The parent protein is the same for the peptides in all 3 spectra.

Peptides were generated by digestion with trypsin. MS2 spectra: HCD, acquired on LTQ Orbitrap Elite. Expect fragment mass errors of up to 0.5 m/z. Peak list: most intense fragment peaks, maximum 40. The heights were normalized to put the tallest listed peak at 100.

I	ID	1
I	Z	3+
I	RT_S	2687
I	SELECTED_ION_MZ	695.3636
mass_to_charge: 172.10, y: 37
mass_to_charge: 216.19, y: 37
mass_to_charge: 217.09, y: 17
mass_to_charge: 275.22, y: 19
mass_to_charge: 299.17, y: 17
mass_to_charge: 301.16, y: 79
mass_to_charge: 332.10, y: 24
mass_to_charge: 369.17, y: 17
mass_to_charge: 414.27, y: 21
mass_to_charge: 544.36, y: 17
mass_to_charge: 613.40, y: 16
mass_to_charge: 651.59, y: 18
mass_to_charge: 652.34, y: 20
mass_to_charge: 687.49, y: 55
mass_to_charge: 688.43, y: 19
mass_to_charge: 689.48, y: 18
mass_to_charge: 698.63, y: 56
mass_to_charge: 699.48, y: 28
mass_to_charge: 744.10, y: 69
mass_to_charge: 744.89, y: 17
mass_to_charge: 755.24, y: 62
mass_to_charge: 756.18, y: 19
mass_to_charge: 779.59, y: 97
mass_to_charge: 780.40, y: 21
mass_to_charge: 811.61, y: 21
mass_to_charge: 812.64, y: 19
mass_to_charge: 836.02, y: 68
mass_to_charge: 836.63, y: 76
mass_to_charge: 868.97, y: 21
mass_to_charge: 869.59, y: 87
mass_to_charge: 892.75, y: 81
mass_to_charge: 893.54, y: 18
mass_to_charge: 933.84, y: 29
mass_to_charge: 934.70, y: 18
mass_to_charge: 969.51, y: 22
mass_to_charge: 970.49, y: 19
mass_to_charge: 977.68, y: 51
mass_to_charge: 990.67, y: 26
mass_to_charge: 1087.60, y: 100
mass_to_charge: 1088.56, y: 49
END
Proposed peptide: NGEILALASKPDFDLNNPR - 0.99
Ion assignments:
613.40: y(5)
990.67: y(8)
1087.60: y(9)
544.36: y(9)++
687.49: y(12)++
744.10: y(13)++
779.59: y(14)++
836.02: y(15)++
892.75: y(16)++
172.10: b(2)
301.16: b(3)
414.27: b(4)
869.59: b(9)
369.17: y(3)-NH3
1088.56: y(9) 13C

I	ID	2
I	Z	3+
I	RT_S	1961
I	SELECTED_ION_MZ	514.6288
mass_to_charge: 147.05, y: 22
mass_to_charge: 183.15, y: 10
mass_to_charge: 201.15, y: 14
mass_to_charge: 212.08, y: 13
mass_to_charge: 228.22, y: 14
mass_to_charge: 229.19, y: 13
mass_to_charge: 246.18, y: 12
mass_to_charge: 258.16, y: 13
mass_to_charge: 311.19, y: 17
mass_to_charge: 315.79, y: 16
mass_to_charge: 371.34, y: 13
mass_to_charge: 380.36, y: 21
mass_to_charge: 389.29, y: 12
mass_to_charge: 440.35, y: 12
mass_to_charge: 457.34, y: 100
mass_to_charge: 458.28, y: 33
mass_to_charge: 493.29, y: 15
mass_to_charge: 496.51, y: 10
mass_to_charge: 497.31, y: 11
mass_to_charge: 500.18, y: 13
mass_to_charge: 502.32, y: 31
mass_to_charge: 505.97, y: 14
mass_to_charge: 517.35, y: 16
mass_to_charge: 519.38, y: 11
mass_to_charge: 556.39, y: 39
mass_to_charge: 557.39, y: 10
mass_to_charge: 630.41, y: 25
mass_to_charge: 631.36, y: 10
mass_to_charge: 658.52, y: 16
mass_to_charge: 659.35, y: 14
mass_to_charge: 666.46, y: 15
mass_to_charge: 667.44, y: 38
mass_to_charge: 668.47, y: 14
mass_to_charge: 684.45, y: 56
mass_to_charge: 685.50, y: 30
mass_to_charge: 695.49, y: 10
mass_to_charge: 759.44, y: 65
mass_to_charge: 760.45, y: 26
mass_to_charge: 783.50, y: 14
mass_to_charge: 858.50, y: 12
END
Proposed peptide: KM(ox)LLQEVQVPNVK - 0.99
Ion assignments:
147.05: y(1)
246.18: y(2)
457.34: y(4)
556.39: y(5)
684.45: y(6)
783.50: y(7)
389.29: b(3)
502.32: b(4)
630.41: b(5)
315.79: b(5)++
759.44: b(6)
380.36: b(6)++
858.50: b(7)
228.22: y(2)-H2O
667.44: y(6)-NH3
258.16: b(2)-H2O
371.34: b(6)-H2O++ or b(3)-H2O
458.28: y(4) 13C
557.39: y(5) 13C
631.36: b(5) 13C
668.47: y(6)-NH3 13C
685.50: y(6) 13C
760.45: b(6) 13C

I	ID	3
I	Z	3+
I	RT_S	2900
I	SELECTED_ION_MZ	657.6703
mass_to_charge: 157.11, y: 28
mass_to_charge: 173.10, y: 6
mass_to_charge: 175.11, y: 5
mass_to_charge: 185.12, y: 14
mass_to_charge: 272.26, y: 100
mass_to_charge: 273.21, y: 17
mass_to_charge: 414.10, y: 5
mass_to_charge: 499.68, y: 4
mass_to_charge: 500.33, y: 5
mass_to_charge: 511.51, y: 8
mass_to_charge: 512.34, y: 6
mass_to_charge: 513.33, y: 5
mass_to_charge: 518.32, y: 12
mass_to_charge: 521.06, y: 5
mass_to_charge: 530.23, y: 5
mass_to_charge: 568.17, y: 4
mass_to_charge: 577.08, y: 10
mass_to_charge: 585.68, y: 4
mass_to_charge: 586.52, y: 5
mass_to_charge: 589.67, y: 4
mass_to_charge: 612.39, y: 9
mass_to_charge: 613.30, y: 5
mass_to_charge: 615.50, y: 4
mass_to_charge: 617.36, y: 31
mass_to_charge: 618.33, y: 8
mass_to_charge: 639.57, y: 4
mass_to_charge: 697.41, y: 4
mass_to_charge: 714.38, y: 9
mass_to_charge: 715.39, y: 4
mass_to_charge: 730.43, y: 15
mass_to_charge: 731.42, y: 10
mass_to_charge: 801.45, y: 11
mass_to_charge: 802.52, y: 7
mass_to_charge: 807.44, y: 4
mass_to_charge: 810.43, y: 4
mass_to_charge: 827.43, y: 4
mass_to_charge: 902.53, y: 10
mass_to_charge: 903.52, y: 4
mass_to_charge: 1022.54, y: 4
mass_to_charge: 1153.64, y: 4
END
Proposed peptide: AISDNNVLNGATAIVMDPR - 0.99
Ion assignments:
175.11: y(1)
518.32: y(4)
617.36: y(5)
730.43: y(6)
801.45: y(7)
902.53: y(8)
185.12: b(2)
714.38: b(7)
827.43: b(8)
697.41: b(7)-NH3
810.43: b(8)-NH3
1153.64: b(12)-NH3
577.08: b(12)-H2O++
612.39: b(13)-H2O++
157.11: y(1)-H2O or a(2)
272.26: y(2) or b(3)
618.33: y(5) 13C
715.39: b(7) 13C
802.52: y(7) 13C
903.52: y(8) 13C

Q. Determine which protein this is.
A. Penicillin-binding protein transpeptidase (Ccel_0478, B8I6G8, Ruminiclostridium cellulolyticum).

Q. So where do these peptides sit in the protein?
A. AISDNNVLNGATAIVMDPR (242-260), NGEILALASKPDFDLNNPR (261-279), KMLLQEVQVPNVK (602-614).

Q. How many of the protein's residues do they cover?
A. Covered: 51 of 734 residues = 7%.